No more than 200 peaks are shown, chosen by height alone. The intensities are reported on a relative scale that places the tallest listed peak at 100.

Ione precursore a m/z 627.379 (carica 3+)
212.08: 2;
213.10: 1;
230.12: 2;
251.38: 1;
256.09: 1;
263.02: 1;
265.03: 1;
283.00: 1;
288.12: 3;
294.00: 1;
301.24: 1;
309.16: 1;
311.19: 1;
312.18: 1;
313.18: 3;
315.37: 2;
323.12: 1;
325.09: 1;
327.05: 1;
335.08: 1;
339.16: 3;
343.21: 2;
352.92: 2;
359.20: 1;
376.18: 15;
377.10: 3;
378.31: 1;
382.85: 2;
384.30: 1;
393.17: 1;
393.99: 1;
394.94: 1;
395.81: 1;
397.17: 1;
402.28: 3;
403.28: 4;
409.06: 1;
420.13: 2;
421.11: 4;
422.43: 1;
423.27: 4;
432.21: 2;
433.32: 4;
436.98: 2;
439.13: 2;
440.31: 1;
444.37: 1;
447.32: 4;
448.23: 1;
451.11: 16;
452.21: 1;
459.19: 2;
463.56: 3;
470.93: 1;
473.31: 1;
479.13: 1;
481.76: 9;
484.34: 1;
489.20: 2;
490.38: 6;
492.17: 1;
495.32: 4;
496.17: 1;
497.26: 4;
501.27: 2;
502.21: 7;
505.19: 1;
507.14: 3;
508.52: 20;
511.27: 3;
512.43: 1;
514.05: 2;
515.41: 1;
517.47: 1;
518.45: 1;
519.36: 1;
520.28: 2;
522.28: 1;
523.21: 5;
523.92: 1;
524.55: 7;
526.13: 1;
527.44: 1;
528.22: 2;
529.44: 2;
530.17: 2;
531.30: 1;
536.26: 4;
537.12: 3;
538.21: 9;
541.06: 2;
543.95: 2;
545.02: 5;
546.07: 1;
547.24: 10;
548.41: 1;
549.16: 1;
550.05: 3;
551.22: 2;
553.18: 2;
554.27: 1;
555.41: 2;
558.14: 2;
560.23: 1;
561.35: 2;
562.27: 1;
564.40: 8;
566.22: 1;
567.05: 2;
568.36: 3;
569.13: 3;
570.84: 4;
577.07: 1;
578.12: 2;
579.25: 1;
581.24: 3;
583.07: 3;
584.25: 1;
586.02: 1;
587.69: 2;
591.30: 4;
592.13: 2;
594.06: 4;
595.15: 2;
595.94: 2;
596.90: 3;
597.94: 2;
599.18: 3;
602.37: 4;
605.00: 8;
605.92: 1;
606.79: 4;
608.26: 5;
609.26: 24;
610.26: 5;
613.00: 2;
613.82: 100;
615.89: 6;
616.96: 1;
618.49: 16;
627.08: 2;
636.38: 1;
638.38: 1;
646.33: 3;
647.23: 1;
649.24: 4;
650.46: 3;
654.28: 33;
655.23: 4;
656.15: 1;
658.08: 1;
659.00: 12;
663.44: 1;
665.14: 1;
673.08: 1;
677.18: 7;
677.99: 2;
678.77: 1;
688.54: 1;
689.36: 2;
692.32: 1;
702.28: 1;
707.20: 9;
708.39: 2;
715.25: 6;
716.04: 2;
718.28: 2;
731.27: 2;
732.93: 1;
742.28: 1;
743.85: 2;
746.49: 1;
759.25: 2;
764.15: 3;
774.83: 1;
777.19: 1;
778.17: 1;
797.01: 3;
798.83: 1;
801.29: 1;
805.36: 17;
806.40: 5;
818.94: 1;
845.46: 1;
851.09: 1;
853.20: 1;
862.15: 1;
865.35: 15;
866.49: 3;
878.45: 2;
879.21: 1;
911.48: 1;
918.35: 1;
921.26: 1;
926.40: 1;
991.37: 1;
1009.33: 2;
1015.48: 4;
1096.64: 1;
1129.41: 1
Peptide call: (+229.16)-LPDVPNPLQILYIR
ID confidence: 99%
Alternative assignments: none in contention
Modified residues: a TMT 6/10/11-plex tag on the N-terminus; Intensity explained: 41%; Protein: FAD synthase (FLAD1, Q8NFF5); Neutral mass: 1879.115 Da; Residues whose order the peaks leave open: P2-V4, Q9-I10, I13-R14
Ion assignments: 288.12 = y2, 343.21 = b1, 376.18 = b5^2, 451.11 = y3, 452.21 = y3 iso1, 481.76 = b7^2, 508.52 = y8^2, 538.21 = b8^2, 547.24 = y4-NH3, 548.41 = y4-NH3 iso1, 564.40 = y4, 613.82 = y10^2, 654.28 = b4, 655.23 = b4 iso1, 659.00 = b10^2, 805.36 = y6, 806.40 = y6 iso1, 865.35 = b6, 866.49 = b6 iso1, 1015.48 = y8

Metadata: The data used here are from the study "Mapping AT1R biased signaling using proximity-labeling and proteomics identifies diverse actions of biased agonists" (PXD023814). Sample species: Homo sapiens. The sample: material: cells (streptavidin-enriched proximity-labeled proteins); genotype: doxycycline-inducible AT1R-APEX overexpression; extract: biotin-streptavidin enrichment; method: TMT multiplexed labeling, Orbitrap. Digested with trypsin. Precursors were fragmented using CID. The fragment scans are low resolution (about ±0.5 m/z).